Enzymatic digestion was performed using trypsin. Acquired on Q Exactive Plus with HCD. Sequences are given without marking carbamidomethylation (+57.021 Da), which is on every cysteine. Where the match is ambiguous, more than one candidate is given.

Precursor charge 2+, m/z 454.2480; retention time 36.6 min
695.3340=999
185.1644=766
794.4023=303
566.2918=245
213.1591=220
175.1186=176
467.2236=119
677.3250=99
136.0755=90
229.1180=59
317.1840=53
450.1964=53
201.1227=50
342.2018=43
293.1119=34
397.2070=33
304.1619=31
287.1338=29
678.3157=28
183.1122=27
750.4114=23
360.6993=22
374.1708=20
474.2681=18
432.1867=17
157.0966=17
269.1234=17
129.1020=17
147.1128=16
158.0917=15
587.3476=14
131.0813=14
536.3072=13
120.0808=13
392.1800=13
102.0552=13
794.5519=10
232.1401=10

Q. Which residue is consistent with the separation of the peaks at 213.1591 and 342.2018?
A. For a gap of 129.0427, the match is glutamate (E), with residue mass 129.0426.

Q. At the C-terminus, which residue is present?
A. R (arginine).

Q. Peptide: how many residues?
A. Number of residues: 7.

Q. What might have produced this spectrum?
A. IVEVYER - 99%

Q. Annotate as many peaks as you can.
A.
- E immonium, 102.0552
- Y immonium, 136.0755
- y1-NH3, 158.0917
- y1, 175.1186
- a2, 185.1644
- int VE-CO, 201.1227
- b2, 213.1591
- int VE, 229.1180
- y2-NH3, 287.1338
- int YE, 293.1119
- y2, 304.1619
- b3, 342.2018
- int EVY-H2O, 374.1708
- int EVY, 392.1800
- y3-NH3, 450.1964
- y3, 467.2236
- y4, 566.2918
- y5-H2O, 677.3250
- y5, 695.3340
- y6, 794.4023

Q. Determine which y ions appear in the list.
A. y1, y2, y3, y4, y5 and y6.

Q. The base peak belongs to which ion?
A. You are looking at y5 at m/z 695.3340, which corresponds to the last 5 residues (EVYER), charge 1+.

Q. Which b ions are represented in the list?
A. b2 and b3.